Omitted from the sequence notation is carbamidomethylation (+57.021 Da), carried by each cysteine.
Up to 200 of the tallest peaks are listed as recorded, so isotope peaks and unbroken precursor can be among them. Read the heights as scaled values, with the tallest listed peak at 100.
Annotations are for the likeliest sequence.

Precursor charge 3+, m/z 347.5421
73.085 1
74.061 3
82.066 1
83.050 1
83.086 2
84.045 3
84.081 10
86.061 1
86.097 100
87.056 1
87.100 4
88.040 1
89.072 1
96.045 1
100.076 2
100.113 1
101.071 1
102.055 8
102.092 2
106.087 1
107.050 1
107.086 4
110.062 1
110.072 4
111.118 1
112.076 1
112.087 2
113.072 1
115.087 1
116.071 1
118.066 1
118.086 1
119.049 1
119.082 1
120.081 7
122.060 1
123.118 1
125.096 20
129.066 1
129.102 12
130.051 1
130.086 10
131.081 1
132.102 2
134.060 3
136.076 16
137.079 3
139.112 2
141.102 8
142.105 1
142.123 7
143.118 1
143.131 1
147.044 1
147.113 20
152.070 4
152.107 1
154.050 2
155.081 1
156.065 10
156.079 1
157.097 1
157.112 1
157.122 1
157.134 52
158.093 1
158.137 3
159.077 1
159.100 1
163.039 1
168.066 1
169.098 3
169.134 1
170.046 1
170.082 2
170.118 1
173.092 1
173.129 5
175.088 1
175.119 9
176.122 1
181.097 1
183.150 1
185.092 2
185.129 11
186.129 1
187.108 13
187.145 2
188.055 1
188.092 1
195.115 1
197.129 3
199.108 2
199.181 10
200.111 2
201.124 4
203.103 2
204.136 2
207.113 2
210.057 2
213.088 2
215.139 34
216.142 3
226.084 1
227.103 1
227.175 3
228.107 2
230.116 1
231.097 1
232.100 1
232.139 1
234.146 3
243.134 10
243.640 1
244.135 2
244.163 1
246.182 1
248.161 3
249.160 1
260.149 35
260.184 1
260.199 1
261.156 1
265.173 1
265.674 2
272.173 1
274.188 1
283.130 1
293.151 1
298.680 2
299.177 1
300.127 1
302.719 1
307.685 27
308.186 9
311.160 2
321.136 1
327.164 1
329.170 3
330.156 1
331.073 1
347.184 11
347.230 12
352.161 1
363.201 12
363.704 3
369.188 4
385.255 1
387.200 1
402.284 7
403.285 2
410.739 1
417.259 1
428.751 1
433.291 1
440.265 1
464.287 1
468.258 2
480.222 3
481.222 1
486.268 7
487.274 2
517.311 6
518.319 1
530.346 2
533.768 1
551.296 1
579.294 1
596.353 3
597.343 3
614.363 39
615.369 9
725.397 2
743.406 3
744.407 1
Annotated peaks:
74.06	y1++
84.05	immonium E-H2O
84.08	immonium K-NH3
86.10	immonium L/I
87.10	immonium L/I M+1
88.04	immonium D
102.06	immonium E
112.09	immonium R-NH3
129.10	y1-H2O
130.09	y1-NH3
147.11	y1
157.13	a2
158.14	a2 M+1
185.09	int. PD-CO
185.13	b2
199.11	int. EP-CO
199.18	int. LL-CO
213.09	int. PD
215.14	int. LE-CO
216.14	int. LE-CO M+1
227.10	int. EP
227.18	int. LL
243.13	int. LE
244.14	int. LE M+1
246.18	y2
298.68	y5-H2O++
307.69	y5++
308.19	y5++ M+1
363.20	y6-H2O++
363.70	y6-H2O++ M+1
369.19	int. PDR
385.26	y3-NH3
402.28	y3
403.29	y3 M+1
428.75	y7++
468.26	int. PDRV
517.31	y4
518.32	y4 M+1
596.35	y5-H2O
597.34	y5-NH3
614.36	y5
615.37	y5 M+1
725.40	y6-H2O
743.41	y6
744.41	y6 M+1
Likeliest peptide: ALLEPDRVK (99%)
Chemical formula: C46H81N13O14; Explained intensity: 58%; Backbone bonds with an ion: 7 of 8; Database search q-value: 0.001; Protein's organism: Caenorhabditis elegans; Order not shown by the fragments: A1-L2

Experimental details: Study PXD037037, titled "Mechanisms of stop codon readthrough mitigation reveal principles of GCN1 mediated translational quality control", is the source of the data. The study covers Caenorhabditis elegans and Homo sapiens. The peptides result from digestion with trypsin. Spectra from Q Exactive HF, fragmentation method HCD.